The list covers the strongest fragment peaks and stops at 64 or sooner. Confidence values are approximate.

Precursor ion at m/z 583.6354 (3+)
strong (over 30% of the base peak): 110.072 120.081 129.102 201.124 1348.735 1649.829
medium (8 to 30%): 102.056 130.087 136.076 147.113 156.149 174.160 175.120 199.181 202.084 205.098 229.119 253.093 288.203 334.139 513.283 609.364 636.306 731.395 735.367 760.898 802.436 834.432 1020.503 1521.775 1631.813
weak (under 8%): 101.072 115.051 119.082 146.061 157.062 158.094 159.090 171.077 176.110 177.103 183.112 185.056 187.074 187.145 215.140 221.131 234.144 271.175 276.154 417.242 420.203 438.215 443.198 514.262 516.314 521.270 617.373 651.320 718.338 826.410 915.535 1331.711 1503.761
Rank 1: VEGDNRYIANTVELR
Posterior probability: 99%
Lower-ranked matches: -
Modified residues: none; Matched intensity: 36%; Backbone bonds with an ion: 11 of 14; Protein match: Dolichyl-diphosphooligosaccharide--protein glycosyltransferase subunit 2 (Rpn2, P25235); Location: 352-366; Organism: Rattus norvegicus; Observed mass: 1747.884 Da; Order not fixed by the main ion series: G3-D4, N5-Y7
Fragment matches:
  102.056 immonium E
  136.076 immonium Y
  158.094 y1-NH3
  175.120 y1
  201.124 a2
  229.119 b2
  271.175 y2-NH3
  288.203 y2
  417.242 y3
  443.198 int(GDNR)
  516.314 y4
  617.373 y5
  731.395 y6
  760.898 y13(2+)
  802.436 y7
  915.535 y8
  1331.711 y11-NH3
  1348.735 y11
  1503.761 y13-NH3
  1631.813 y14-H2O
  1649.829 y14

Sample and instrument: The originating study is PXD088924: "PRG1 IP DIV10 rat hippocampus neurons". The biological source of the sample is Rattus norvegicus. Sample conditions: material: primary hippocampal neurons, immunoprecipitate; time: 10 days in vitro. Proteolytic enzyme: trypsin. Acquired on Q Exactive HF-X. Multiply charged fragments may be listed at their singly charged m/z, since the data were charge-deconvoluted.